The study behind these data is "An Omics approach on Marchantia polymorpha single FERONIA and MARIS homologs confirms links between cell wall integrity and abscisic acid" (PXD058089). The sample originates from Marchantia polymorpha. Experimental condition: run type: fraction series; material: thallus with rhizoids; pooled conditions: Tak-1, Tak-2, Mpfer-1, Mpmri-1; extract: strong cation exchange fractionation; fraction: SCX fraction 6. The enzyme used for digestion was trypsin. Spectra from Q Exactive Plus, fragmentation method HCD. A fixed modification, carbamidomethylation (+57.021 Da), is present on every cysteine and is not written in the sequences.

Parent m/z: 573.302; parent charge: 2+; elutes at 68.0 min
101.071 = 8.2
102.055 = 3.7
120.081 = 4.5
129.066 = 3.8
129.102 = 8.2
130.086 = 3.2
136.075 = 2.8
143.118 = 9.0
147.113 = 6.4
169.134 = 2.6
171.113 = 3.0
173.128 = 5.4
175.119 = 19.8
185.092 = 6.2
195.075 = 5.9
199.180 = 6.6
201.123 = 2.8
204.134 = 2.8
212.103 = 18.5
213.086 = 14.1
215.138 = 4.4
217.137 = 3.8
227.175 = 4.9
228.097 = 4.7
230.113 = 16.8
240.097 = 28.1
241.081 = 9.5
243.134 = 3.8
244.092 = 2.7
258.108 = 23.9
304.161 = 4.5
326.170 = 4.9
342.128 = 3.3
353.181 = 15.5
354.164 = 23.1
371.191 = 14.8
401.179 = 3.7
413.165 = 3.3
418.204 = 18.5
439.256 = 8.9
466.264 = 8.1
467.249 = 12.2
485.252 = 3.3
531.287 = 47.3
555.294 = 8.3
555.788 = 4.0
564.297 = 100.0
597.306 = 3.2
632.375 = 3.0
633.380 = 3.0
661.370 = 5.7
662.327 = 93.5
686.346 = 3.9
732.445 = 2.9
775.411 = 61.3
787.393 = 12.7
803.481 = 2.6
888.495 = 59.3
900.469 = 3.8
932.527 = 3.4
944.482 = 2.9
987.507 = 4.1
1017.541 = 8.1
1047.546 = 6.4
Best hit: QELLMLNER, 99%
Mods: none
Calculated mass: 1144.5910 Da
Share of listed intensity explained: 75%
Bond coverage: 8 of 8
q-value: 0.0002
Protein: Sucrose synthase (MARPO_0122s0057, A0A2R6W9W3)
Protein positions: 186-194
Observed mass: 1144.589 Da
Fragment ions: 175.119 (y1), 304.161 (y2), 418.204 (y3), 531.287 (y4), 662.327 (y5), 775.411 (y6), 888.495 (y7), 1017.541 (y8), 258.108 (b2), 371.191 (b3), 401.179 (y3-17), 240.097 (b2-18), 241.081 (b2-17), 353.181 (b3-18), 354.164 (b3-17), 466.264 (b4-18), 467.249 (b4-17), 597.306 (b5-18), 101.071 (a1), 230.113 (a2), 564.297 (prec-18^2+), 199.180 (internal LL-28), 215.138 (internal EL-28), 227.175 (internal LL), 243.134 (internal EL), 244.092 (internal NE), 102.055 (imm. E)